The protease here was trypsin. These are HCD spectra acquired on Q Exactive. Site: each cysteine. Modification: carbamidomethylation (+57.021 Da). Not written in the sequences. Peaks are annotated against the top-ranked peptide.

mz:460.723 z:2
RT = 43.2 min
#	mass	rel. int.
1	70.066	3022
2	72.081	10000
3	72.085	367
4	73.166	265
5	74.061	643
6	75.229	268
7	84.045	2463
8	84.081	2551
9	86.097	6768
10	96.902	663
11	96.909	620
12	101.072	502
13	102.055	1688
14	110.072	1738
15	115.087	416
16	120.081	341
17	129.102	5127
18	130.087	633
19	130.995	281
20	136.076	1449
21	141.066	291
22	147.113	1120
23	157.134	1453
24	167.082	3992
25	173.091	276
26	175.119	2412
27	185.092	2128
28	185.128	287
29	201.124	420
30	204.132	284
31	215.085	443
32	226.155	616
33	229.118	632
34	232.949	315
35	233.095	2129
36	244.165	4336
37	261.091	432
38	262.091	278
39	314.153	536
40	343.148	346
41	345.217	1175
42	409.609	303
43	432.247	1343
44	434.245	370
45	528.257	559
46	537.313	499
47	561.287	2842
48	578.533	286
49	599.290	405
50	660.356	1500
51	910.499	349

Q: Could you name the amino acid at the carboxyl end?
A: Lysine [K].

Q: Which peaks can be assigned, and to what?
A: y1 = 147.113, y2 = 244.165, y3 = 345.217, y4 = 432.247, y5 = 561.287, y6 = 660.356, b2 = 261.091, y1-H2O = 129.102, y1-NH3 = 130.087, y2-H2O = 226.155, a1 = 102.055, a2 = 233.095, int. VE-CO = 201.124, int. VE = 229.118, Imm-P = 70.066, Imm-V = 72.081, Imm-T = 74.061, Imm-E-H2O = 84.045, Imm-K-NH3 = 84.081

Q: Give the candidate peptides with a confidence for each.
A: EMVESTPK
Certainty: 99%